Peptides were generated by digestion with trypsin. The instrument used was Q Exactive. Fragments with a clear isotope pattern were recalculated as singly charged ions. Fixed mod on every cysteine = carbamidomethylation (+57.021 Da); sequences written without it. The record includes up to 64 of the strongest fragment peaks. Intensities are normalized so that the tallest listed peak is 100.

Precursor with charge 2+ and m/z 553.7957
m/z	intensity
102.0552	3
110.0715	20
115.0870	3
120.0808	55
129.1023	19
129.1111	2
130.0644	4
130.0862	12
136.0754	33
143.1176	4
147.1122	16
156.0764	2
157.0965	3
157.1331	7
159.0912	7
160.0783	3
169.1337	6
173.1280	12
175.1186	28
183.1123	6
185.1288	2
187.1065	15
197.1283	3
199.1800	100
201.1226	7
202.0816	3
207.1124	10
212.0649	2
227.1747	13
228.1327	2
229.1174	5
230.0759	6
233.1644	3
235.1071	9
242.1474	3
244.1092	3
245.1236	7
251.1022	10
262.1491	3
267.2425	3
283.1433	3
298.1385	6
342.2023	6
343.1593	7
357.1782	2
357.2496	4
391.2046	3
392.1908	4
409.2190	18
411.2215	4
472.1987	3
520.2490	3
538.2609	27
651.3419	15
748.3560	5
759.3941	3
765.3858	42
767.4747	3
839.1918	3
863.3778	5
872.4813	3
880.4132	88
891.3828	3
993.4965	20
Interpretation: LLDNLEFSR
Chance of being right: 99%
Calculated mass: 1105.5768 Da
Mass error: +0.1 ppm
Precursor neutral mass: 1105.577 Da
What each peak is:
102.0552	3	imm E
110.0715	20	?
115.0870	3	?
120.0808	55	imm F
129.1023	19	?
129.1111	2	?
130.0644	4	?
130.0862	12	?
136.0754	33	?
143.1176	4	?
147.1122	16	?
156.0764	2	?
157.0965	3	?
157.1331	7	?
159.0912	7	?
160.0783	3	?
169.1337	6	?
173.1280	12	?
175.1186	28	y1
183.1123	6	?
185.1288	2	?
187.1065	15	?
197.1283	3	?
199.1800	100	a2
201.1226	7	internal LD-CO
202.0816	3	internal DN-CO
207.1124	10	internal FS-CO
212.0649	2	?
227.1747	13	b2
228.1327	2	internal NL
229.1174	5	internal LD
230.0759	6	internal DN
233.1644	3	?
235.1071	9	internal FS
242.1474	3	?
244.1092	3	?
245.1236	7	y2-NH3
251.1022	10	?
262.1491	3	y2
267.2425	3	?
283.1433	3	?
298.1385	6	?
342.2023	6	b3
343.1593	7	internal LDN
357.1782	2	internal NLE
357.2496	4	?
391.2046	3	y3-H2O
392.1908	4	y3-NH3
409.2190	18	y3
411.2215	4	?
472.1987	3	internal DNLE
520.2490	3	y4-H2O
538.2609	27	y4
651.3419	15	y5
748.3560	5	y6-NH3
759.3941	3	?
765.3858	42	y6
767.4747	3	?
839.1918	3	?
863.3778	5	?
872.4813	3	?
880.4132	88	y7
891.3828	3	?
993.4965	20	y8